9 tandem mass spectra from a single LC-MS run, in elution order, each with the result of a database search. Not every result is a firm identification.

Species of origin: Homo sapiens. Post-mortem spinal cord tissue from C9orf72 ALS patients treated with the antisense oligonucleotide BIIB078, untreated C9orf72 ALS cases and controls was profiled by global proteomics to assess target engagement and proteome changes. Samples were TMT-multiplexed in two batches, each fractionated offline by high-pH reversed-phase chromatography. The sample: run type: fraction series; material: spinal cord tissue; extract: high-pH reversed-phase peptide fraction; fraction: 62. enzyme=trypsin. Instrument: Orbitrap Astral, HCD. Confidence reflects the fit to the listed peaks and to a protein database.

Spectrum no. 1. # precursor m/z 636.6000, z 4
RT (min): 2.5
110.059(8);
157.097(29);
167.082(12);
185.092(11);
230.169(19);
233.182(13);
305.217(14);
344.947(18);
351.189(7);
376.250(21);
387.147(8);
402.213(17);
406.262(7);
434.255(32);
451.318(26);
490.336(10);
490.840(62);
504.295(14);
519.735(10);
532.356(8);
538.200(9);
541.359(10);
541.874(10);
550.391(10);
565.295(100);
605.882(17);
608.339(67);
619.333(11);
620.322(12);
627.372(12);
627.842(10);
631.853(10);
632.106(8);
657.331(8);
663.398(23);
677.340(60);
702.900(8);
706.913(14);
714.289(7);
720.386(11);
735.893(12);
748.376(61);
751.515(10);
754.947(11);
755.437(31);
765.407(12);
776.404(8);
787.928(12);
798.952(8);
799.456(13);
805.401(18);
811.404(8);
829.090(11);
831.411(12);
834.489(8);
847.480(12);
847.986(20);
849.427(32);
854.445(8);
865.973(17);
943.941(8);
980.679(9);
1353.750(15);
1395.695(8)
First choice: (+304.21)-AEDGATPSPSN(+0.98)ETPK(+304.21)K(+304.21) as its M+1 isotope [0.90]
Chemical formula: C91[13C]21H183N21[15N]6O38; Cleavages seen: 13 of 15
Matched peaks: y3++ = 490.84, b5 = 748.38, b4 = 677.34, b6 = 849.43, y8++ = 755.44, y1 = 451.32, y6++ = 663.40, b1 = 376.25, y10++ isotope = 847.99, y5++ = 605.88, y7++ = 706.91, y9++ isotope = 799.46, b6-H2O = 831.41, b3 = 620.32, y10++ = 847.48, a5 = 720.39, y4++ = 541.36, y3 = 980.68, y9++ = 798.95, y4-H2O++ = 532.36, internal SPSN(+0.98) = 387.15

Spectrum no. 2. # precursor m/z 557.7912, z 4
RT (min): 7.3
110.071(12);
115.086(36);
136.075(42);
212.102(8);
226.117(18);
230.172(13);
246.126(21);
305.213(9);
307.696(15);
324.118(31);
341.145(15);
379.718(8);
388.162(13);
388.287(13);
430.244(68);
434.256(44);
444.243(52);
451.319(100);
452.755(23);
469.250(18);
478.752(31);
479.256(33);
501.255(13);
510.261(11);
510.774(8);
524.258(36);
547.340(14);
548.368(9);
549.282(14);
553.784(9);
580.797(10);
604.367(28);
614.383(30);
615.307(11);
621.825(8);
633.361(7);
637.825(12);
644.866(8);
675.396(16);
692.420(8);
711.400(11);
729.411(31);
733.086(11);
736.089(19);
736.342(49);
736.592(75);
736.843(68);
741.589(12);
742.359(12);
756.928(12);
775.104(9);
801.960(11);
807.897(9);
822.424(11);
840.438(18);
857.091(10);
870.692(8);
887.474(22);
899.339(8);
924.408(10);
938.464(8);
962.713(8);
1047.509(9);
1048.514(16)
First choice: (+304.21)-ELGAT(-18.01)EC(+57.02)INPQDYK(+304.21) [0.75] or (+304.21)-ELGATE(-18.01)C(+57.02)INPQDYK(+304.21) [0.10]
These differ only in where the modification sits.
Matched peaks, assuming the first: y1 = 451.32, b1 = 434.26, Y immonium = 136.08, y3 = 729.41, y2 = 614.38, b3 = 604.37, b6 = 887.47, y4-NH3 = 840.44, y5-NH3++ = 469.25, b4 = 675.40, y2++ = 307.70, internal PQD = 341.15, b2 = 547.34, internal C(+57.02)IN = 388.16, y3-H2O = 711.40, cleaved tag = 305.21, b7 = 1047.51, internal GAT(-18.01) = 212.10

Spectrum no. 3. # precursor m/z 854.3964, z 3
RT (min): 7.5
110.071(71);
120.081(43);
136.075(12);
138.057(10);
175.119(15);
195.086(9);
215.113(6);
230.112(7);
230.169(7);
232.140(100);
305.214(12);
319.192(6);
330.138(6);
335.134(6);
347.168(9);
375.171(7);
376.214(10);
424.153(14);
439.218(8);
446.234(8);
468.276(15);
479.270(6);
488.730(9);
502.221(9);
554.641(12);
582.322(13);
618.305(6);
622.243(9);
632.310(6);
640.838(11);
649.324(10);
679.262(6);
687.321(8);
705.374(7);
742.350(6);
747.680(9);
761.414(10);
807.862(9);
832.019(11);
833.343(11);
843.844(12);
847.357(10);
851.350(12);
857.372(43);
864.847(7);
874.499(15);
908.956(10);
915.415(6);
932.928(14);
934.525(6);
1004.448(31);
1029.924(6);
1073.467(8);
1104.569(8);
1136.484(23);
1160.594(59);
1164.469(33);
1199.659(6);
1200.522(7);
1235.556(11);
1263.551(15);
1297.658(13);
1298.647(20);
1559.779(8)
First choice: (+304.21)-YNC(+57.02)DFC(+57.02)VHGNDITLTVDGR as its M+1 isotope [0.99]
Chemical formula: C102[13C]7H167N29[15N]2O36S2; Cleavages seen: 14 of 18; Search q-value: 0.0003
Matched peaks: y2 = 232.14, H immonium = 110.07, y11 = 1160.59, F immonium = 120.08, b4 = 857.37, b6 = 1164.47, b5 = 1004.45, a6 = 1136.48, b7 = 1263.55, b1 = 468.28, y1 = 175.12, y8 = 874.50, y12 = 1297.66, b2 = 582.32, b11++ = 843.84, cleaved tag = 305.21, Y immonium = 136.08, a7 = 1235.56, y7 = 761.41, y12++ = 649.32, y3 = 347.17, internal HG = 195.09, y4 = 446.23, b3 = 742.35, y2-NH3 = 215.11, y3-NH3 = 330.14

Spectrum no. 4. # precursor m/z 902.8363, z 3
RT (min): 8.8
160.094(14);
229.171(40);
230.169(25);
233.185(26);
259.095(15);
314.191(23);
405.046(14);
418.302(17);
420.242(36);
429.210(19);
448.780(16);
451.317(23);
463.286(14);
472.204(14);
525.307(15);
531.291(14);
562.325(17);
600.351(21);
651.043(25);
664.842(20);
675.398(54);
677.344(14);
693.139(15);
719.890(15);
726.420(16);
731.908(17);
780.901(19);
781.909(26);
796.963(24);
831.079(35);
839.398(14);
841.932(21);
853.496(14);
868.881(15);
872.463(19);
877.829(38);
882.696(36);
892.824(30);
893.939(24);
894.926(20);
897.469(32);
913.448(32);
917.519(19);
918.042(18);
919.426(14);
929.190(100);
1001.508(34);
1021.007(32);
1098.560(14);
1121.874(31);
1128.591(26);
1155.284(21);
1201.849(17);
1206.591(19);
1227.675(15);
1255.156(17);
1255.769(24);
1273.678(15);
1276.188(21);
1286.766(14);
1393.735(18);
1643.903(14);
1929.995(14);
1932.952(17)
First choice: (+304.21)-DAALNK(+304.21)EELLEYEEK(+304.21) [0.99]
Chemical formula: C102[13C]21H199N21[15N]6O39; Cleavages seen: 8 of 14; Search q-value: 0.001
Matched peaks: b4 = 675.40, b1 = 420.24, y5 = 1001.51, b14++ = 1128.59, b9++ = 796.96, y1 = 451.32, y4 = 872.46, b11++ = 918.04, b8-NH3++ = 731.91, b3 = 562.33, y7 = 1227.68, a2 = 463.29, b10++ = 853.50

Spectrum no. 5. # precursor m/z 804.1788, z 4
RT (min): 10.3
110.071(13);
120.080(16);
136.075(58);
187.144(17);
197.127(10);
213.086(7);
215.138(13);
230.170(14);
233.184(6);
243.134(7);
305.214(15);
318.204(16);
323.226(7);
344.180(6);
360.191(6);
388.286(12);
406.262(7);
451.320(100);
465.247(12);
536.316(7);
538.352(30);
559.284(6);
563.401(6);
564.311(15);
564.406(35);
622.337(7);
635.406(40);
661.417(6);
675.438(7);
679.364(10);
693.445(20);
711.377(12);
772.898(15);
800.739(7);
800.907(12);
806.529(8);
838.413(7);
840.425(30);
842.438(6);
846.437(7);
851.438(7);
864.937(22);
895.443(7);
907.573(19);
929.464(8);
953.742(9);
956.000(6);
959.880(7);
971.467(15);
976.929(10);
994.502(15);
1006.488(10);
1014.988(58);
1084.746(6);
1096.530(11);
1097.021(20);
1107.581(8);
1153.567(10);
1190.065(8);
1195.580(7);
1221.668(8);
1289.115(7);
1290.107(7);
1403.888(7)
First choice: (+304.21)-TSESEGVILHGEGQQGDYITLELK(+304.21) as its M+2 isotope [0.99]
Chemical formula: C128[13C]14H229N31[15N]4O48; Cleavages seen: 16 of 23; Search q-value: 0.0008
Matched peaks: y1 = 451.32, Y immonium = 136.08, b17++ = 1014.99, y2 = 564.41, b14++ = 864.94, y3 = 693.45, y5 = 907.57, internal IT-CO = 187.14, b7 = 994.50, cleaved tag = 305.21, internal IT = 215.14, H immonium = 110.07, b13++ = 800.91, b18++ = 1096.53, b17-NH3++ = 1006.49, b10++ = 679.36, internal IT-H2O = 197.13, y4 = 806.53, b8 = 1107.58, b1 = 406.26, y3-H2O = 675.44, b6 = 895.44, b5 = 838.41, b3 = 622.34, internal LE = 243.13, internal TLE = 344.18

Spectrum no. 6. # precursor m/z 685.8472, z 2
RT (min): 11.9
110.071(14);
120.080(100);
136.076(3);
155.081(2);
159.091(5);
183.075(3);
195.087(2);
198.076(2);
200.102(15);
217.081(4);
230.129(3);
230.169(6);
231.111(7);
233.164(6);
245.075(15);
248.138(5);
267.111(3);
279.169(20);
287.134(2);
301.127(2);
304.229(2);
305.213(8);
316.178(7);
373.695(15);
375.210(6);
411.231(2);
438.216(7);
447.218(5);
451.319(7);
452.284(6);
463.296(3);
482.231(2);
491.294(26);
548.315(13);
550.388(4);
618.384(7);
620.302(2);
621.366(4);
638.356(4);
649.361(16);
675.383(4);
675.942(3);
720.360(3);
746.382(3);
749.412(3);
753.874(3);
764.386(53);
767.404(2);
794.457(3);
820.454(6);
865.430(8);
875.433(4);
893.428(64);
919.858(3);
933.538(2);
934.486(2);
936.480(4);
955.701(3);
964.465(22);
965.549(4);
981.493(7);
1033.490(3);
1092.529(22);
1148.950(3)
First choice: (+304.21)-WGTDEAQFI [0.99]
Chemical formula: C57[13C]7H92N12[15N]2O19; Cleavages seen: 7 of 8; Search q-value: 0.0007
Matched peaks: F immonium = 120.08, b5 = 893.43, b4 = 764.39, b1 = 491.29, b7 = 1092.53, b6 = 964.47, y2 = 279.17, b3 = 649.36, internal DE = 245.08, internal AQ = 200.10, b2 = 548.32, a5 = 865.43, cleaved tag = 305.21, W immonium = 159.09, internal TD = 217.08, a3 = 621.37, a1 = 463.30, b4-H2O = 746.38

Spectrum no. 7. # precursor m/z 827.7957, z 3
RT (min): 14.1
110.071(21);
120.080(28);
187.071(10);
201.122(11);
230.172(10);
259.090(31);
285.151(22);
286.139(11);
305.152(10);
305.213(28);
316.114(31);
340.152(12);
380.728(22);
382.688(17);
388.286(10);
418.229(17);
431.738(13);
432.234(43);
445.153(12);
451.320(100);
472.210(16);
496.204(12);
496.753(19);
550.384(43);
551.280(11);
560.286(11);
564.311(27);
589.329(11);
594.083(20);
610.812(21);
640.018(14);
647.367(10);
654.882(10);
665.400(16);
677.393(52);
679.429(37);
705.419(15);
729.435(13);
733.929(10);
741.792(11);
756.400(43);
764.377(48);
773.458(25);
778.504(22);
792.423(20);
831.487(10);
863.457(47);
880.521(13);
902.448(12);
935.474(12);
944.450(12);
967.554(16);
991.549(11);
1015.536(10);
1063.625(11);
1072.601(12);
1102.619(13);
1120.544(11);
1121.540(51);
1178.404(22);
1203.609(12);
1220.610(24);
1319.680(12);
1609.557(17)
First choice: (+304.21)-MQIN(+0.98)AEEVVVGDLVEVK(+304.21) [0.99]
Chemical formula: C97[13C]14H187N21[15N]4O35S; Cleavages seen: 12 of 16; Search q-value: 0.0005
Matched peaks: y1 = 451.32, b3 = 677.39, b7 = 1121.54, b5 = 863.46, y2 = 550.38, y3 = 679.43, internal N(+0.98)AE = 316.11, cleaved tag = 305.21, b2 = 564.31, b8 = 1220.61, y4 = 778.50, b4 = 792.42, internal N(+0.98)AEE = 445.15, b9 = 1319.68, y7 = 1063.63, internal GDL = 286.14

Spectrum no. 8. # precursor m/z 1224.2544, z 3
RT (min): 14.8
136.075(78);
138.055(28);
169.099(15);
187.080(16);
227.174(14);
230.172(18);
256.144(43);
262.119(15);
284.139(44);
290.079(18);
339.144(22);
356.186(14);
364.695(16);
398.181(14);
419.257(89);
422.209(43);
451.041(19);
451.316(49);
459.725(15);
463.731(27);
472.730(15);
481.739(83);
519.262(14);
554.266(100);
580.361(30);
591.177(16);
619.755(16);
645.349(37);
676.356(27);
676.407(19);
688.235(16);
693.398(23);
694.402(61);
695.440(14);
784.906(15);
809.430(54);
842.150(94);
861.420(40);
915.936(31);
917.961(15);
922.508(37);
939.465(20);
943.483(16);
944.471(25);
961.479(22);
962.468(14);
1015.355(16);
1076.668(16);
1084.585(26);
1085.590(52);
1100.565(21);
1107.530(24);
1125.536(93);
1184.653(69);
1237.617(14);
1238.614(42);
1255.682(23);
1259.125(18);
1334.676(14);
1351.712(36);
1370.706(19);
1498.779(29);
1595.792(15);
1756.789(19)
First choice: (+304.21)-NPETDTYILFNPWC(+57.02)EDDAVYLDNEK(+304.21) as its M+1 isotope [0.99]
Chemical formula: C152[13C]14H243N33[15N]4O54S; Cleavages seen: 17 of 24; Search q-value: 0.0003
Matched peaks: b7 = 1125.54, b1 = 419.26, Y immonium = 136.08, y7 = 1184.65, y3 = 694.40, y4 = 809.43, y6 = 1085.59, y1 = 451.32, internal PW = 284.14, internal PW-CO = 256.14, b8 = 1238.61, b5 = 861.42, b3 = 645.35, y5 = 922.51, b9 = 1351.71, y2 = 580.36, b10 = 1498.78, b6-H2O = 944.47, b7-H2O = 1107.53, y8 = 1255.68, y9 = 1370.71, y3-H2O = 676.41, y12-H2O = 1756.79, internal C(+57.02)E = 290.08, internal PWC(+57.02)ED = 688.24, internal FN = 262.12, b11-NH3 = 1595.79, internal NPW = 398.18, b6 = 962.47, internal IL = 227.17, b9-NH3 = 1334.68

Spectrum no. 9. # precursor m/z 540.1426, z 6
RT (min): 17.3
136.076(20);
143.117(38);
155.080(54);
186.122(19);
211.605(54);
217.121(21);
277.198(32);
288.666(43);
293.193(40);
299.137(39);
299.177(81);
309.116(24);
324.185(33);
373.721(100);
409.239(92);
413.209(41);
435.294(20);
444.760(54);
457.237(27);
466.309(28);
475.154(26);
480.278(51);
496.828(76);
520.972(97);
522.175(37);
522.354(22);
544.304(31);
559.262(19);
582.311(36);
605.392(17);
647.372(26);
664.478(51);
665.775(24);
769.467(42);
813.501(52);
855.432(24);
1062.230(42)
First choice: (+304.21)-AAEAVAAAVGTGATTAAVMAAAGIAAIGPAK(+304.21) as its M+3 isotope [0.60]
Matched peaks: b4 = 647.37, y2 = 522.35